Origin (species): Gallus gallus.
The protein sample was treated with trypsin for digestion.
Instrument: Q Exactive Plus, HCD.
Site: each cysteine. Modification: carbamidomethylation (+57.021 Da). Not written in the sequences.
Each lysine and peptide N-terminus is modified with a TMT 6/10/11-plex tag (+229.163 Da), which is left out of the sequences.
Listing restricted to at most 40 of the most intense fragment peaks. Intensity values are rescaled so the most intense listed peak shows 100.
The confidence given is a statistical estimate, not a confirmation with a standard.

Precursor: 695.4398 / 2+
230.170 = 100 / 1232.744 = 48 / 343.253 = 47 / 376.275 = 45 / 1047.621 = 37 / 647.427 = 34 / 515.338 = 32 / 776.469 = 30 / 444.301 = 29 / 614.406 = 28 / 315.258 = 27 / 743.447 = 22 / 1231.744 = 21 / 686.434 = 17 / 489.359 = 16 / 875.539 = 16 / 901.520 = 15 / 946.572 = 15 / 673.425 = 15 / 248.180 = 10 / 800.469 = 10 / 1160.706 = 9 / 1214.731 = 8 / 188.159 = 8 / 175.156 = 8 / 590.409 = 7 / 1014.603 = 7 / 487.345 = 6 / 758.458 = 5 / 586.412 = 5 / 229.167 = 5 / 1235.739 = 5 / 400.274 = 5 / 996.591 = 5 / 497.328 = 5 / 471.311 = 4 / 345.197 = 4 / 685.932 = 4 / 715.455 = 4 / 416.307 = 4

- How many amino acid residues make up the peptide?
  Residues: 9.

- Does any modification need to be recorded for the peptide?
  No modifications to list.

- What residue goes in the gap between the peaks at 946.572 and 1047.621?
  For a gap of 101.049, the match is threonine (T), with residue mass 101.048.

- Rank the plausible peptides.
  LTAVEGTLK
Confidence: 99%

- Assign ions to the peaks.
  tag ion at 230.170, a1 at 315.258, b1 at 343.253, y1 at 376.275, a2 at 416.307, b2 at 444.301, a3 at 487.345, y2 at 489.359, b3-18 at 497.328, b3 at 515.338, a4 at 586.412, y3 at 590.409, b4 at 614.406, y4 at 647.427, prec-18^2 at 686.434, a5 at 715.455, b5 at 743.447, y5-18 at 758.458, y5 at 776.469, b6 at 800.469, y6 at 875.539, b7 at 901.520, y7 at 946.572, b8-18 at 996.591, b8 at 1014.603, y8 at 1047.621